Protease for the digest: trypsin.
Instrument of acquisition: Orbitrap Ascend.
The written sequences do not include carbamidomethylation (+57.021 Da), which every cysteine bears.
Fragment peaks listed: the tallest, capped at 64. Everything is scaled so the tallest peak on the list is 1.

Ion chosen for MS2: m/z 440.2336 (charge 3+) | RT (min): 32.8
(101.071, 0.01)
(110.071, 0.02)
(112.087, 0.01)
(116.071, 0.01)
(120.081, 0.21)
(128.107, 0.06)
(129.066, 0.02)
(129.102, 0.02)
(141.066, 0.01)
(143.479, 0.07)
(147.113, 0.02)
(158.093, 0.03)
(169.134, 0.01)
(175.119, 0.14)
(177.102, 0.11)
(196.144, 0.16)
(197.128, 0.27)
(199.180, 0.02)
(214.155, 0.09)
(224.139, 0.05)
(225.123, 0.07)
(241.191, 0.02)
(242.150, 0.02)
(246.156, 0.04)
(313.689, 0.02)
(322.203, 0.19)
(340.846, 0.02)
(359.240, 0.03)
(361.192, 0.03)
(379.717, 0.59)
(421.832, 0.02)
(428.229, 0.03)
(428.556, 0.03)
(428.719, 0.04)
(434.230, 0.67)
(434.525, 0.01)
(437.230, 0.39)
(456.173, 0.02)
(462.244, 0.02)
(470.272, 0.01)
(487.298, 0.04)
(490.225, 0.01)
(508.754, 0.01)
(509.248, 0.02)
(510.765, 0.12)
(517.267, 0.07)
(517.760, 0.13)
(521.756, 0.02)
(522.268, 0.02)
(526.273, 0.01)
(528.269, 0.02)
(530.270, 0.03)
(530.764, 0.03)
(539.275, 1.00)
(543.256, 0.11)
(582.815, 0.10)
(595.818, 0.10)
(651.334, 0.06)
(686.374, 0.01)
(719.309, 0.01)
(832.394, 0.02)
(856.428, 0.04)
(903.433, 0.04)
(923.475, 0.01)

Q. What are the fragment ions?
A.
mz,ion
175.119,y1
246.156,y2
359.240,y3
487.298,y4
322.203,y5^2+
379.717,y6^2+
437.230,y7^2+
510.765,y8^2+
340.846,y8^3+
539.275,y9^2+
595.818,y10^2+
242.150,b2
832.394,b7
158.093,y1-NH3
470.272,y4-NH3
313.689,y5-NH3^2+
856.428,y7-NH3
428.719,y7-NH3^2+
530.270,y9-H2O^2+
530.764,y9-NH3^2+
224.139,b2-H2O
225.123,b2-NH3
428.229,b4-H2O
543.256,b5-H2O
528.269,b9-H2O^2+
101.071,a1
214.155,a2
434.230,precursor-H2O^3+
112.087,imm R-NH3
120.081,imm F

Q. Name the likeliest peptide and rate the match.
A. QLGFDDRQIAR
Probability: 99%